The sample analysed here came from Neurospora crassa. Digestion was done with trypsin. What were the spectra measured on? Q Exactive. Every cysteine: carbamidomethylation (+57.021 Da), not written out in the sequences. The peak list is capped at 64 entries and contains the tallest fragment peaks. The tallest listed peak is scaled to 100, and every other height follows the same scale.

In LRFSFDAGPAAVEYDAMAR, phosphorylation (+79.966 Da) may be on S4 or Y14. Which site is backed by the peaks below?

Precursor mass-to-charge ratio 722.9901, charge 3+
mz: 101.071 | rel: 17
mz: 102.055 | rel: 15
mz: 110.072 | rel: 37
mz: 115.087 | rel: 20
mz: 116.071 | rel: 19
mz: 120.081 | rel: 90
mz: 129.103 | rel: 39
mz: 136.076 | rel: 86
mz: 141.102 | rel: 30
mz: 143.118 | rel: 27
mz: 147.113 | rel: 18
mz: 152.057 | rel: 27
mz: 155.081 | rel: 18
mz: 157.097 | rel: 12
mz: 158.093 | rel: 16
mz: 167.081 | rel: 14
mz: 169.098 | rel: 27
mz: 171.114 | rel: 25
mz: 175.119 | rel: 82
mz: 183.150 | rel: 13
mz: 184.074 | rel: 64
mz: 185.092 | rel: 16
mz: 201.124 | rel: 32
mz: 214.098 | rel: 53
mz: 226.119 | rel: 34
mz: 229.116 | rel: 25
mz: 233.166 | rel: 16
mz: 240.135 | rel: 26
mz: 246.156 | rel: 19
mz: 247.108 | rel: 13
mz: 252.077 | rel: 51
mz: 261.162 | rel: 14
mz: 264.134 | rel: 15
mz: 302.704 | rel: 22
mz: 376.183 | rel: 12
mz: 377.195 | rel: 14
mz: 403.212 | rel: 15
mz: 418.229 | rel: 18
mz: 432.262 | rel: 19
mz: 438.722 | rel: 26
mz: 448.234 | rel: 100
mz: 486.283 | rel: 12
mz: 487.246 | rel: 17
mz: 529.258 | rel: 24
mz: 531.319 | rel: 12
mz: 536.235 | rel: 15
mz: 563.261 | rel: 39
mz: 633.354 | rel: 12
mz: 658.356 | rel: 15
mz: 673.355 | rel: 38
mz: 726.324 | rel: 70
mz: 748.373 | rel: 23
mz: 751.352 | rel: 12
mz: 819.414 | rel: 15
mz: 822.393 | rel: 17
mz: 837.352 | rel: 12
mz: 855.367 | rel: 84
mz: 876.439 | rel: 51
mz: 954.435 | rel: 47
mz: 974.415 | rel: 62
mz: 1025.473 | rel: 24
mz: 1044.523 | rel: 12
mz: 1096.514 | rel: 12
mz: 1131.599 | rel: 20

S4 is the modified position, so the peptide reads LRFS[Phospho]FDAGPAAVEYDAMAR. Compatible with y6+ at 726.324, y7+ at 855.367 and b8+ at 974.415: S4. Not compatible: Y14.

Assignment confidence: good
Peak assignments:
mz,ion
175.119,y1+
246.156,y2+
377.195,y3+
448.234,y4+
563.261,y5+
726.324,y6+
855.367,y7+
954.435,y8+
1025.473,y9+
1096.514,y10+
974.415,b8+
536.235,b9++
158.093,y1-NH3+
837.352,y7-H2O+
486.283,b4-H3PO4+
633.354,b5-H3PO4+
748.373,b6-H3PO4+
819.414,b7-H3PO4+
876.439,b8-H3PO4+
438.722,b8-H3PO4++
487.246,b9-H3PO4++
1044.523,b10-H3PO4+
141.102,int. PA-CO
143.118,int. AV-CO
155.081,int. GP
169.098,int. PA
171.114,int. AV
226.119,int. AGP
240.135,int. PAA
102.055,E immonium
120.081,F immonium
136.076,Y immonium